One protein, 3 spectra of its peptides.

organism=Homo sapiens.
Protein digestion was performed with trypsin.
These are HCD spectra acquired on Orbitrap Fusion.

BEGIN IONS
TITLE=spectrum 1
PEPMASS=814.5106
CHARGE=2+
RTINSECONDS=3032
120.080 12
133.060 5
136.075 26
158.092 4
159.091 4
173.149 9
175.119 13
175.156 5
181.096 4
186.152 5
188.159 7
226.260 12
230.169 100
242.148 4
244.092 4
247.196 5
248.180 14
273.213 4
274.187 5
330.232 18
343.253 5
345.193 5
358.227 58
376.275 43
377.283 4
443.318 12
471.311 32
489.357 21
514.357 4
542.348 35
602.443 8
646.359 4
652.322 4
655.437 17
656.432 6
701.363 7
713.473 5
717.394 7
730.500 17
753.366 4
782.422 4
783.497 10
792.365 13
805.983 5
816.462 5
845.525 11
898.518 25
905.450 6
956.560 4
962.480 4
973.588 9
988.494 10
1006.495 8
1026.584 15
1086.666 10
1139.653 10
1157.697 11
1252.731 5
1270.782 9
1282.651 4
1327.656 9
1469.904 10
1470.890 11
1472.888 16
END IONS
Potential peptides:
#1 (tmt)-QIALQDQLLK(tmt) [99%]
Annotated peaks:
376.275,y1
489.357,y2
602.443,y3
730.500,y4
845.525,y5
973.588,y6
1086.666,y7
1157.697,y8
1270.782,y9
358.227,b1
471.311,b2
542.348,b3
655.437,b4
783.497,b5
898.518,b6
1026.584,b7
1139.653,b8
1252.731,b9
713.473,y4-NH3
956.560,y6-NH3
330.232,a1
443.318,a2
514.357,a3
805.983,p-NH3++
242.148,int. LQ
244.092,int. QD
230.169,tag ion

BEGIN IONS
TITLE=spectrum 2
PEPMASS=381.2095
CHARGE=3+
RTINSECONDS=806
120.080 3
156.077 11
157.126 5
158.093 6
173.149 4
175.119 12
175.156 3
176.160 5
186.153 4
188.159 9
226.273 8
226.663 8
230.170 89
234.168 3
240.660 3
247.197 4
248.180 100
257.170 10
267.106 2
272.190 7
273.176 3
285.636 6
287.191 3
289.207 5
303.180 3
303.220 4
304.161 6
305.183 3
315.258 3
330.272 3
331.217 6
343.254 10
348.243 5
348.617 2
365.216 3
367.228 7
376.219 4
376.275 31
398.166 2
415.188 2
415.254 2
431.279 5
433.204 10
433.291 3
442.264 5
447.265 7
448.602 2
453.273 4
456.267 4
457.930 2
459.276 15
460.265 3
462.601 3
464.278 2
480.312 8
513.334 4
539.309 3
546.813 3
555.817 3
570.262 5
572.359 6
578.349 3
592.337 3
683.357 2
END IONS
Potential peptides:
#1 (tmt)-TQLHEER [99%]
Annotated peaks:
175.119,y1
304.161,y2
433.204,y3
570.262,y4
285.636,y4++
331.217,b1
459.276,b2
572.359,b3
158.093,y1-NH3
303.220,a1
431.279,a2
230.170,tag ion

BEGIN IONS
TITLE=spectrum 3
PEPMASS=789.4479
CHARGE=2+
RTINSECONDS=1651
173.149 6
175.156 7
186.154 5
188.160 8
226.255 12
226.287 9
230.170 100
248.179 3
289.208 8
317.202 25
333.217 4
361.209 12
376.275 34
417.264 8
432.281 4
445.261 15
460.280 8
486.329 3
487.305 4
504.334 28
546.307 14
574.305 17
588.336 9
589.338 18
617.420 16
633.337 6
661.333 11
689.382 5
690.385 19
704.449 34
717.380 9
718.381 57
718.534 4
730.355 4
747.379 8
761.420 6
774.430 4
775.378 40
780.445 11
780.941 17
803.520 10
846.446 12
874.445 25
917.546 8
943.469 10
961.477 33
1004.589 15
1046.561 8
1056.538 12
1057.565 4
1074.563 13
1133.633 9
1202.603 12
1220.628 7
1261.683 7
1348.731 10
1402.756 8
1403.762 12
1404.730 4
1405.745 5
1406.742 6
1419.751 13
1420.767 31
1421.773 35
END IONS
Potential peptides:
#1 (tmt)-SQESNVSIQK(tmt) [99%]
Annotated peaks:
376.275,y1
504.334,y2
617.420,y3
704.449,y4
803.520,y5
1004.589,y7
1133.633,y8
1261.683,y9
317.202,b1
445.261,b2
574.305,b3
661.333,b4
775.378,b5
874.445,b6
961.477,b7
1074.563,b8
487.305,y2-NH3
943.469,b7-H2O
1056.538,b8-H2O
289.208,a1
417.264,a2
546.307,a3
633.337,a4
747.379,a5
846.446,a6
1046.561,a8
780.445,p-H2O++
780.941,p-NH3++
230.170,tag ion

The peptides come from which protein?
Thyroid receptor-interacting protein 11 (TRIP11, Q15643).